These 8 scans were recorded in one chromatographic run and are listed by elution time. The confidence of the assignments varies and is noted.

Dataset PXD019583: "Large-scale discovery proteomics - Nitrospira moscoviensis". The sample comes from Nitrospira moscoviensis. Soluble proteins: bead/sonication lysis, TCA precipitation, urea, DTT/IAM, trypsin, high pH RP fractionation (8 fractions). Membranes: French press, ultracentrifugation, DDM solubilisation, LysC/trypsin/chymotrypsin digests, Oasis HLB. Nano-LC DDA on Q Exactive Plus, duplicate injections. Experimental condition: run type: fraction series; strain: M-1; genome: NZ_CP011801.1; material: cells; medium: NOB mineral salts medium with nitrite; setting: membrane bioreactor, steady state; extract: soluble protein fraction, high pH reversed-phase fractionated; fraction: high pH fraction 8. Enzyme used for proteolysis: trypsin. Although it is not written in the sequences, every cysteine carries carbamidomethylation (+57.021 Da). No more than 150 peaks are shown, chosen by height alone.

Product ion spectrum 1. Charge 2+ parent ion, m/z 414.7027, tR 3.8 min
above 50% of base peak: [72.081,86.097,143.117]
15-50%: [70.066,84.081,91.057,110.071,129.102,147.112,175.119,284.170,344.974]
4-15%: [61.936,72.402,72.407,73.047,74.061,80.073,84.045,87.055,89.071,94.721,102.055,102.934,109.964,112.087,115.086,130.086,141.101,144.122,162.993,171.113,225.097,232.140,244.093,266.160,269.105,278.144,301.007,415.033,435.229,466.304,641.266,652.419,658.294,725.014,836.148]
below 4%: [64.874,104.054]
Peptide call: GLNEMHK
Confidence in the match: 50%
Marked peaks: 143.117 [a2], 86.097 [imm L/I], 110.071 [imm H], 129.102 [y1-H2O], 84.081 [imm K-NH3], 147.112 [y1], 284.170 [y2], 130.086 [y1-NH3], 87.055 [imm N], 171.113 [b2], 266.160 [y2-H2O], 269.105 [MH internal], 102.055 [imm E], 658.294 [y5], 84.045 [imm E-H2O], 641.266 [y5-NH3], 144.122 [a2 13C], 244.093 [NE internal], 104.054 [imm M]

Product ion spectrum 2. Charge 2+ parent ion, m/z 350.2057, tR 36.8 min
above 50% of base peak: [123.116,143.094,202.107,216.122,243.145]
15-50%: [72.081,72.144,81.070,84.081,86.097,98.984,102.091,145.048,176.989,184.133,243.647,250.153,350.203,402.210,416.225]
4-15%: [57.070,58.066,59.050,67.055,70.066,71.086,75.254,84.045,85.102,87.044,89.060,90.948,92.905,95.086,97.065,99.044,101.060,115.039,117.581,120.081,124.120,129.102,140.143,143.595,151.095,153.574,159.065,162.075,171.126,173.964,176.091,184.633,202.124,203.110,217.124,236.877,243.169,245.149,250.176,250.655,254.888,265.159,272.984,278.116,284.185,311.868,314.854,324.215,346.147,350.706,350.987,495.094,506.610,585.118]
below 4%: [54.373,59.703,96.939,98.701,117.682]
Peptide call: unassigned

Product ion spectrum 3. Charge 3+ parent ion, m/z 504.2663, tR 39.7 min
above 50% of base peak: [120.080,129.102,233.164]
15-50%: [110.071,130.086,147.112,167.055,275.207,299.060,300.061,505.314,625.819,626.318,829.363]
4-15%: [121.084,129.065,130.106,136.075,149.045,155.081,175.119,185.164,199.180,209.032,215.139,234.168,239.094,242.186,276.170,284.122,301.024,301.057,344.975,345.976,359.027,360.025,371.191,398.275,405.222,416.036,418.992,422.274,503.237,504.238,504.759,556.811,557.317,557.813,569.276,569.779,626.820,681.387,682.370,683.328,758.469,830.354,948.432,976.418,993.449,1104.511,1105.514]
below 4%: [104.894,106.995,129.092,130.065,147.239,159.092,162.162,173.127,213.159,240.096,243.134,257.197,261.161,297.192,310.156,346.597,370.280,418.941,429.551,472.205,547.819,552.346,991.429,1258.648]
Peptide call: FILEDREGEFKK
Confidence in the match: 95%
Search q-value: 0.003
From protein: Uncharacterized protein (NITMOv2_3627, A0A0K2GGQ6)
Marked peaks: 129.102 [y1-H2O], 120.080 [imm F], 233.164 [a2], 147.112 [y1], 625.819 [y10++], 130.086 [y1-NH3], 626.318 [y10++ 13C], 275.207 [y2], 234.168 [a2 13C], 626.820 [y10++ 13C2], 130.106 [y1-H2O 13C], 121.084 [imm F 13C], 422.274 [y3], 569.779 [y9++ 13C], 569.276 [y9++], 261.161 [b2], 257.197 [y2-H2O]
Likely interfering peptide: KIGVPGEAGAELLKK, charge 3, m/z 503.97; its peaks: 242.186 [b2], 398.275 [b4], 552.346 [b6], 681.387 [b7], 758.469 [y7]

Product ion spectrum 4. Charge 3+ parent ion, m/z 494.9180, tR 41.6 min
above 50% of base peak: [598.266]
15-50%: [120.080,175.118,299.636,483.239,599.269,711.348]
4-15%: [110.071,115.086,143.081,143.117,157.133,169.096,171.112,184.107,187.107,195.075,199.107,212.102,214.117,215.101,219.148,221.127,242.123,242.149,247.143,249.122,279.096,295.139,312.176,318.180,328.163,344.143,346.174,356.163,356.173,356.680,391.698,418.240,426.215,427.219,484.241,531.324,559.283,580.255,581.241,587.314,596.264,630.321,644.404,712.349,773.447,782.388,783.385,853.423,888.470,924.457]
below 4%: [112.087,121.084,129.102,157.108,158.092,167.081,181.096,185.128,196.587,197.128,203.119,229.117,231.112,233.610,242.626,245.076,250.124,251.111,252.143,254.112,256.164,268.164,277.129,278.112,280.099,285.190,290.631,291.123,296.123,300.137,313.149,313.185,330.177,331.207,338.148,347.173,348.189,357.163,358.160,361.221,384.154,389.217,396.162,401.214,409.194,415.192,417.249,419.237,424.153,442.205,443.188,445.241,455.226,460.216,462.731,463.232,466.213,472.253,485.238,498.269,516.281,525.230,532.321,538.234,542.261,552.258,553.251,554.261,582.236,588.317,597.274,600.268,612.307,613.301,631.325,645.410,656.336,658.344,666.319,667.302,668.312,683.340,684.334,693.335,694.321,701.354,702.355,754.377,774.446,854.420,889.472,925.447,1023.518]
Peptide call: unassigned
A peptide near this m/z would explain some peaks: VDELLSGVR, charge 2, m/z 494.28; its peaks: 175.118 [y1], 215.101 [b2], 331.207 [y3], 344.143 [b3], 418.240 [y4], 531.324 [y5], 773.447 [y7]

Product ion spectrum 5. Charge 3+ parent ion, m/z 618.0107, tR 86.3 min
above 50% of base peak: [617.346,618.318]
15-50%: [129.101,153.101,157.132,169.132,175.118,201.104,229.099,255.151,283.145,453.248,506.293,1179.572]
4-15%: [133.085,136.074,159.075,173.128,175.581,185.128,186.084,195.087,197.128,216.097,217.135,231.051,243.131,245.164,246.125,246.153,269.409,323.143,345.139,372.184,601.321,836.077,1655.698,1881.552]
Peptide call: none found

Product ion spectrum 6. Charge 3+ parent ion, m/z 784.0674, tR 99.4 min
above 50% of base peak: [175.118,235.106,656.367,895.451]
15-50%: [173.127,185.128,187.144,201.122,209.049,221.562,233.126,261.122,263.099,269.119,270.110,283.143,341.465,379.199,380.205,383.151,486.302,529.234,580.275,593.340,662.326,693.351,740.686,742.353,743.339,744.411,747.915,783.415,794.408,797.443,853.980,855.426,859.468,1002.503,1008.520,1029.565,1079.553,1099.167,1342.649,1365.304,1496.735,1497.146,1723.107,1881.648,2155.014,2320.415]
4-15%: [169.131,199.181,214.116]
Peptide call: unknown
A peptide near this m/z would explain some peaks: DFSGVVHIFPNGAITTLSNMTK, charge 3, m/z 783.73; its peaks: 379.199 [y3], 580.275 [y5], 742.353 [b7], 794.408 [y7], 895.451 [y8], 1002.503 [b9]

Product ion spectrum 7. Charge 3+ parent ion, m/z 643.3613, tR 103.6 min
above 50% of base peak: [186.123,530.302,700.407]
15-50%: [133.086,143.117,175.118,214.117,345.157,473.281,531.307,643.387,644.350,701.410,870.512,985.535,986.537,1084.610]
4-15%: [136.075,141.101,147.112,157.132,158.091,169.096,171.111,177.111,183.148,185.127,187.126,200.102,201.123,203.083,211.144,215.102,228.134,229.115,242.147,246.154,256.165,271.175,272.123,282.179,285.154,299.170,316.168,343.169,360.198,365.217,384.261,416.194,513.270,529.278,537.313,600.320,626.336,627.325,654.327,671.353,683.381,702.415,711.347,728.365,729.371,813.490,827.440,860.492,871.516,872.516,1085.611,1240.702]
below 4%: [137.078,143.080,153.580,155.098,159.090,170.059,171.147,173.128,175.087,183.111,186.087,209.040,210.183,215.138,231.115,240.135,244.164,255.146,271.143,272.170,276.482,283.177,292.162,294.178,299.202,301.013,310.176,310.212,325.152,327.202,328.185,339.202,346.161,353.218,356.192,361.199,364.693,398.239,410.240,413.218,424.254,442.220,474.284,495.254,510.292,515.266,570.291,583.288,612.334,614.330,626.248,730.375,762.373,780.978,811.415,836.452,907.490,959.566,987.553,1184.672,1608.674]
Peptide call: no peptide assigned

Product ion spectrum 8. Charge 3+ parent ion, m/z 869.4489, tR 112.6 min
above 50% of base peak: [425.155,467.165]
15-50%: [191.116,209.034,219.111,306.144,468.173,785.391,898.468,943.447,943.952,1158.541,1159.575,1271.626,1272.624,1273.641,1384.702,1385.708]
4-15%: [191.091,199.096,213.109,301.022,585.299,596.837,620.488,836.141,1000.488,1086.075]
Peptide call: unknown